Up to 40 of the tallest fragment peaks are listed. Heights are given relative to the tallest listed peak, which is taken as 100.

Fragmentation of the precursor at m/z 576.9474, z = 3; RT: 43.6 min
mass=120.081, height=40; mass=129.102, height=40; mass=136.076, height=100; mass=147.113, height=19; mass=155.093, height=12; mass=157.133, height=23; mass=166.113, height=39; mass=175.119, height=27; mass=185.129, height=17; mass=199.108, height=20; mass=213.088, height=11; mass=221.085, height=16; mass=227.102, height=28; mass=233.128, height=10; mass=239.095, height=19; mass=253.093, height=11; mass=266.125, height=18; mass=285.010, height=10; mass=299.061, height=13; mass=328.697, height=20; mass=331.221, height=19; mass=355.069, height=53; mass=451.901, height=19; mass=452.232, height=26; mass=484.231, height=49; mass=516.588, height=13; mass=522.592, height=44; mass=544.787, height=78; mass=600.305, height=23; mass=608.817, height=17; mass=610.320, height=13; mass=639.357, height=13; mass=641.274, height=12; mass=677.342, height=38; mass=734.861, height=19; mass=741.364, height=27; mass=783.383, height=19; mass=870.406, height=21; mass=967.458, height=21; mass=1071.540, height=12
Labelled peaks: 175.119 y1 | 331.221 y2 | 166.113 y2 2+ | 328.697 y5 2+ | 544.787 y9 2+ | 608.817 y10 2+ | 677.342 y11 2+ | 451.901 y11 3+ | 734.861 y12 2+ | 783.383 y13 2+ | 522.592 y13 3+ | 641.274 b5 | 639.357 y5-NH3 | 1071.540 y9-NH3 | 600.305 y10-NH3 2+ | 233.128 a2 | 213.088 int. PD | 253.093 int. DH | 266.125 int. HQ | 120.081 immonium F | 136.076 immonium Y | 452.232 y11 3+ isotope
Sequence: YPDHQPMGFPLDRR
P(correct): 99%
Runners-up: n/a
Cleavages seen: 8 of 13 | Observed mass: 1727.820 Da | Order not fixed by the main ion series: P6-F9, P10-D12

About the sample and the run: Protease used: trypsin. Instrument for these spectra: Q Exactive HF.